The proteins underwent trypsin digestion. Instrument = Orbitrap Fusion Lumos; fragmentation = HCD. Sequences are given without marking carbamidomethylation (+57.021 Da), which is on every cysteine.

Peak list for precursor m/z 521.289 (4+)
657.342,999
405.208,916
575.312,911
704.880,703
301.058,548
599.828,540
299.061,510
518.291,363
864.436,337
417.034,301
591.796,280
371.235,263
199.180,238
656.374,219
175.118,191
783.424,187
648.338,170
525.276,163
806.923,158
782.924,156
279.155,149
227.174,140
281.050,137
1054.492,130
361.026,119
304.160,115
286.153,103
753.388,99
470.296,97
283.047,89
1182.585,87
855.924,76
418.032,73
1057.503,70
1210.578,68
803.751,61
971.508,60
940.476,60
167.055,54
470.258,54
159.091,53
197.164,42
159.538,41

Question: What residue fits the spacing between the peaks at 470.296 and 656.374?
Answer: Gap of 186.078 observed, consistent with residue mass 186.079 for tryptophan (W).

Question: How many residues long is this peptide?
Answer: Its length is 18 residues.

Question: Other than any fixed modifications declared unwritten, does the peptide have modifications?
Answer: The answer is no.

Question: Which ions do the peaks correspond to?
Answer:
657.342  y12++
405.208  y3
575.312  y5
704.880  b12++
599.828  y11++
518.291  y4
864.436  y15++
199.180  a2
656.374  b5
175.118  y1
783.424  b14++ 13C
648.338  y12-H2O++
806.923  y14++
782.924  b14++
279.155  y5-H2O++
227.174  b2
304.160  y2
286.153  y2-H2O
470.296  b4
855.924  y15-NH3++
971.508  y9
470.258  b12+++
159.091  imm. W

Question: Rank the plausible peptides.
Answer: LLKDWLDARPAEVGLTER [confident, 99%]

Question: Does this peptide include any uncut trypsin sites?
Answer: Missed cleavage count: 1; located after K3.

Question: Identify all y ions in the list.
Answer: y1, y2, y3, y4, y5, y9, y11, y12, y14 and y15.

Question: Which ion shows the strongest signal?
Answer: Peak m/z 657.342 -> y12++: the last 12 residues (DARPAEVGLTER), charge 2+.

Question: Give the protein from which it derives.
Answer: CalR9 protein (MSMEI_5112, I7GDS5), residues 455 to 472; number of other genes with the same peptide: 1.